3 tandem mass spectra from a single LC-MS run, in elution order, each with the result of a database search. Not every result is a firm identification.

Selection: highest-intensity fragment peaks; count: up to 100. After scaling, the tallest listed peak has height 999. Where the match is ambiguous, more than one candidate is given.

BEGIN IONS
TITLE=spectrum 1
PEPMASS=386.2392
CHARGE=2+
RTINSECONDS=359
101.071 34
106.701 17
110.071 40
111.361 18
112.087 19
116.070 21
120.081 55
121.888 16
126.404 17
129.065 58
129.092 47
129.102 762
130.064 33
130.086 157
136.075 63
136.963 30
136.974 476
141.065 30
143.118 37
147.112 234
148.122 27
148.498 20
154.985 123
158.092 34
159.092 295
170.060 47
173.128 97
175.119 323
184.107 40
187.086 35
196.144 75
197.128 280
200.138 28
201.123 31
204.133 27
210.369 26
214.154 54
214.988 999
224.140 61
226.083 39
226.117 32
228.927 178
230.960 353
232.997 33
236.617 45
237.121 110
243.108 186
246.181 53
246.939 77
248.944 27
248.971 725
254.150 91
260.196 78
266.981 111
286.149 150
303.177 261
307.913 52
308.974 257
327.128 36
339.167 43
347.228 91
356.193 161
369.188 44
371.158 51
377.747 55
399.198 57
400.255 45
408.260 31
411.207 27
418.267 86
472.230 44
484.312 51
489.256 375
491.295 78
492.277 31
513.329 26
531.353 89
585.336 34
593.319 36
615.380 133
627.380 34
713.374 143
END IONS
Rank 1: no confident match

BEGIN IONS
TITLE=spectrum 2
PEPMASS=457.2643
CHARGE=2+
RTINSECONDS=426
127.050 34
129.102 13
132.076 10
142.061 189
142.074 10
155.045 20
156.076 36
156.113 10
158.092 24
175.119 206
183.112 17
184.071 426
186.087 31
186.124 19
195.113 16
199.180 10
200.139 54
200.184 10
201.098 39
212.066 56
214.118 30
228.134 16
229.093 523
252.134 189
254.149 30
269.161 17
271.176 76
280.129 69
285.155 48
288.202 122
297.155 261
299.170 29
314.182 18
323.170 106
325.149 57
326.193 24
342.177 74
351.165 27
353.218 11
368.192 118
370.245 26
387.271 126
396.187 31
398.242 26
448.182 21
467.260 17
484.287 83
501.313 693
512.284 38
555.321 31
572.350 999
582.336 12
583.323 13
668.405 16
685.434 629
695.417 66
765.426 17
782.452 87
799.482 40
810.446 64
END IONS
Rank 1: GLNGALVNR (35%); or something unlisted (65%)
Peak annotations: 572.350 -> y5 | 501.313 -> y4 | 175.119 -> y1 | 484.287 -> y4-NH3 | 342.177 -> b4 | 325.149 -> b4-NH3 | 285.155 -> b3 | 555.321 -> y5-NH3 | 396.187 -> b5-NH3 | 398.242 -> internal ALVN | 158.092 -> y1-NH3 | 314.182 -> a4

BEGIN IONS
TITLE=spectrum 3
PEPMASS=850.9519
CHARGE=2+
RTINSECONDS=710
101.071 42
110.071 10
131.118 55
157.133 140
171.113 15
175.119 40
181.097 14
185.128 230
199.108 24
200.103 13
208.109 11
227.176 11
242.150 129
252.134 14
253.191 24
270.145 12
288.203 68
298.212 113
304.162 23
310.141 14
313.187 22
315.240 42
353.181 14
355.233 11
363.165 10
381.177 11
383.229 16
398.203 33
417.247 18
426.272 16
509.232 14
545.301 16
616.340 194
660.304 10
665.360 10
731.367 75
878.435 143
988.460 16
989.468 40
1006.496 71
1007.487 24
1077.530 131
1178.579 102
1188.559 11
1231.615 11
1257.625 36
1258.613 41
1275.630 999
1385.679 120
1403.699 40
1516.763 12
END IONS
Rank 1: unidentified

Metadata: The sample: material: cells. The peptides come from proteins digested with trypsin. The mass spectrometer used for acquisition was Orbitrap Fusion Lumos.